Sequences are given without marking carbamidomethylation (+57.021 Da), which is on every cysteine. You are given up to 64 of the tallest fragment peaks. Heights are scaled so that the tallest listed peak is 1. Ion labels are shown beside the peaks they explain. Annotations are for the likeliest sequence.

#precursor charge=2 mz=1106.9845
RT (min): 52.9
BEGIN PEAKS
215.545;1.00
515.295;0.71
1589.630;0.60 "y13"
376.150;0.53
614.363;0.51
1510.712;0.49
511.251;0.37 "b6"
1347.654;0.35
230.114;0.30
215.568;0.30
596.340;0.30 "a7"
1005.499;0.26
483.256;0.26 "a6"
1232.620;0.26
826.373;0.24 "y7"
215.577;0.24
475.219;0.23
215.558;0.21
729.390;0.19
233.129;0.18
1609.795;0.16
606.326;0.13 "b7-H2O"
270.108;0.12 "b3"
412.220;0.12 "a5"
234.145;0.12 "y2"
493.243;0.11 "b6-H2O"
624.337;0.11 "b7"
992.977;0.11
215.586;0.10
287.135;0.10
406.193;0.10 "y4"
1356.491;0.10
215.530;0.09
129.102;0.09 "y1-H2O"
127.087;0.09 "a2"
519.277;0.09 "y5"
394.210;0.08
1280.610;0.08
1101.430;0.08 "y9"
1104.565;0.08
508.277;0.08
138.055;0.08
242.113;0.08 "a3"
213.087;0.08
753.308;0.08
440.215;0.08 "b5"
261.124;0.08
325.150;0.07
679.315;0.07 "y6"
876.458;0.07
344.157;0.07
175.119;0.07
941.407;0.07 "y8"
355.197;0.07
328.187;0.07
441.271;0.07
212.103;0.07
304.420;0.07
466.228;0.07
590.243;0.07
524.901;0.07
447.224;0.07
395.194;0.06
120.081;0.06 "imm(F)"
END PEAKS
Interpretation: GPDGLALPNNYCDFCLGDSK
Posterior probability: 99%
Could also be: none in contention
PTMs: only the fixed ones | Formula: C94H141N25O33S2 | Precursor error: -0.9 ppm | Matched intensity: 29% | Bonds covered: 11 of 19 | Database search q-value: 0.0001 | Precursor neutral mass: 2211.954 Da | Residues whose order the peaks leave open: G1-D3, G4-L5, P8-Y11, G17-D18, S19-K20
Likely co-fragmented peptide: TQPYDVYDQVEFDVPVGSR/2 at m/z 1107.52, with y1 175.12, b2 230.11, y5 515.30, y6 614.36, y7 729.39, y8 876.46, y9 1005.50, y10 1104.57, y11 1232.62, y12 1347.65, y13 1510.71, y14 1609.80

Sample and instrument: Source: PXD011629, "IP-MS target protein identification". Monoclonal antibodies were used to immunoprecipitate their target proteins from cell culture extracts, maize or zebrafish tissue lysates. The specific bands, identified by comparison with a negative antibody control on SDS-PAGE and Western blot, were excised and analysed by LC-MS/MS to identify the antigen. Recorded for this sample: material: SDS-PAGE gel band of immunoprecipitate; treatment: immunoprecipitation with monoclonal antibody; extract: antibody pull-down, in-gel digest. The proteins underwent trypsin digestion. Spectra were acquired by HCD fragmentation.